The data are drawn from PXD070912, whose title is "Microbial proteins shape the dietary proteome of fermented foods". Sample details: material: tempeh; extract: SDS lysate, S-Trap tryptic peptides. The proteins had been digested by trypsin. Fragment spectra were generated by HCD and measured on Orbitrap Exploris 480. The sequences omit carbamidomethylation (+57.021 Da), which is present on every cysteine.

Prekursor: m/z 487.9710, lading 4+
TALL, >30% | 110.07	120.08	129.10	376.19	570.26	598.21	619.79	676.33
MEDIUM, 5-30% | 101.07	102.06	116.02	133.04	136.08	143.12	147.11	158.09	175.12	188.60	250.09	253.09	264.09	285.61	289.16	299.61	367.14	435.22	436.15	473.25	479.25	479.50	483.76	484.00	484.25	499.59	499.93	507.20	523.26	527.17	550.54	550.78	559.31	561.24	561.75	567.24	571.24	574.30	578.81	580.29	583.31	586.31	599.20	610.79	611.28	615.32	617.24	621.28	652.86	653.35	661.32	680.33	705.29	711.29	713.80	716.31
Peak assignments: y1 +R 175.12; y3 +GG 289.16; y4 +S 376.19; y4 2+ 188.60; y5 +F 523.26; y6 +G 580.29; y10 2+ 570.26; y11 2+ +V 619.79; y12 2+ +L 676.33; b2 +DH 253.09; b3 +N 367.14; b4 +C 527.17; b4 2+ 264.09; b5 +A 598.21; b5 2+ 299.61; b6 +L 711.29; b12 2+ 713.80; y1-NH3 158.09; y11-H2O 2+ 610.79; y11-NH3 2+ 611.28; b12-NH3 2+ 705.29; immonium E 102.06; immonium H 110.07; immonium F 120.08; immonium C(cam) 133.04
Best hit: DHNCALVCRNEGFSGGR
Estimated confidence: almost certain
Other candidates: none close
Modified residues: only the fixed ones
Precursor error: +6.2 ppm
Intensity explained: 62%
Cleavages seen: 11 of 16
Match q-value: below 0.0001
Observed mass: 1947.855 Da
Stretches of unproven order: D1-H2, C8-E11